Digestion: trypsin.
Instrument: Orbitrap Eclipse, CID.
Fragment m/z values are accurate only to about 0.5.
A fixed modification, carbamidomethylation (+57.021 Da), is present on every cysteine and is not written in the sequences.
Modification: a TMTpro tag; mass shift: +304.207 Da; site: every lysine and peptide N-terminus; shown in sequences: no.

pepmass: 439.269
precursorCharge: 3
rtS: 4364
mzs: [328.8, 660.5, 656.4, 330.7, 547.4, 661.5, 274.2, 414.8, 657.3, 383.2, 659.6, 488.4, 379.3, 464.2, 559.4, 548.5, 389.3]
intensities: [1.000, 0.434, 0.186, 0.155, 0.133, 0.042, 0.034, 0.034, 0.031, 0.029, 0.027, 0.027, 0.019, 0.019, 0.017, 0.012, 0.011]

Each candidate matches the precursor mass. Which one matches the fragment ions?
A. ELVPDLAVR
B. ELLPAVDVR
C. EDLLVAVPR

Answer: B
A count of matched b and y ions gives 2 for A, 8 for B and 0 for C.

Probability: 0.99
Fragment matches:
274.2: y2
389.3: y3
488.4: y4
559.4: y5
656.4: y6
328.8: y6^2
547.4: b2
660.5: b3
330.7: b3^2
414.8: b5^2
548.5: b2+i
657.3: y6+i
661.5: b3+i